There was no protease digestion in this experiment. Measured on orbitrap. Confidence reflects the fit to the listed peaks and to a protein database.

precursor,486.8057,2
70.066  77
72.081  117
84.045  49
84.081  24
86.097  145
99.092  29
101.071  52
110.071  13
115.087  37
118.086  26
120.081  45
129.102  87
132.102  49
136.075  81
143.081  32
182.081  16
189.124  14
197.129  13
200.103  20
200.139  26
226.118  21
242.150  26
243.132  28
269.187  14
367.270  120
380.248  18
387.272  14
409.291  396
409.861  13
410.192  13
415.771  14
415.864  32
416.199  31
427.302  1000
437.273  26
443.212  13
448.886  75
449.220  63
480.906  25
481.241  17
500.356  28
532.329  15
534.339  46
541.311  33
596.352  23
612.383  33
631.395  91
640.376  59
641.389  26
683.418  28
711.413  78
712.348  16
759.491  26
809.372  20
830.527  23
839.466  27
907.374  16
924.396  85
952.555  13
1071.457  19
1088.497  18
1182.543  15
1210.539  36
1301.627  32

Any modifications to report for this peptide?
Negative.

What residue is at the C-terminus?
That is valine (V).

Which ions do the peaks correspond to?
m/z 118.086: y1
m/z 387.272: y3
m/z 500.356: y4
m/z 631.395: y5
m/z 759.491: y6
m/z 380.248: y6(2+)
m/z 830.527: y7
m/z 415.771: y7(2+)
m/z 143.081: b2
m/z 115.087: a2
m/z 72.081: Imm-V
m/z 84.081: Imm-K-17
m/z 86.097: Imm-L/I

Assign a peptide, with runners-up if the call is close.
AAAKMLLRV
Chance of being right: 0.99
Competing matches: none close
Likely interfering peptide: RYMSRDDFRVL [z=3] - y1 132.102, y4 534.339, b6 809.372, b7 924.396, y10 1301.627